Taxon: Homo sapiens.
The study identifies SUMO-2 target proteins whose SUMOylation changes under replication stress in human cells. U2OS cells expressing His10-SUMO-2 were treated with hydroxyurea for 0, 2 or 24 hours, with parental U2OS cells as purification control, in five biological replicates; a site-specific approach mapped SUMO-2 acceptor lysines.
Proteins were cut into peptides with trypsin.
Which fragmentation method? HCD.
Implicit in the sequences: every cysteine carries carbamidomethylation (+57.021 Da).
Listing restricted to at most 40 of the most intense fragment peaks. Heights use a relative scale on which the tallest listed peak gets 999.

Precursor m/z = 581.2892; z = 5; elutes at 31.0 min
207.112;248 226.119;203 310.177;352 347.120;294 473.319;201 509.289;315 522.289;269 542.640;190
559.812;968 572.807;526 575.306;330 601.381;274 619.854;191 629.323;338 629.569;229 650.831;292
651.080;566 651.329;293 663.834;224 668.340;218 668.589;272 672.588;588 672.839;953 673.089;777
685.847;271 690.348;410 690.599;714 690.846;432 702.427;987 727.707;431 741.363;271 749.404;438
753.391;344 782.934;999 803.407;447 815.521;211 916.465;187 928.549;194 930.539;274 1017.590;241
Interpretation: [+43.0058]-TASSTADHSATQHPTQPHRPSQLIYK [60%]; something else [40%]
Precursor neutral mass: 2901.410 Da
Annotation:
207.112;248(?) 226.119;203(?) 310.177;352(y2) 347.120;294(?) 473.319;201(?) 509.289;315(?) 522.289;269(y13 3+) 542.640;190(?)
559.812;968(?) 572.807;526(?) 575.306;330(?) 601.381;274(?) 619.854;191(y10 2+) 629.323;338(?) 629.569;229(?) 650.831;292(?)
651.080;566(?) 651.329;293(?) 663.834;224(?) 668.340;218(?) 668.589;272(?) 672.588;588(?) 672.839;953(?) 673.089;777(?)
685.847;271(?) 690.348;410(?) 690.599;714(?) 690.846;432(?) 702.427;987(?) 727.707;431(?) 741.363;271(?) 749.404;438(?)
753.391;344(?) 782.934;999(y13 2+) 803.407;447(?) 815.521;211(?) 916.465;187(?) 928.549;194(?) 930.539;274(?) 1017.590;241(?)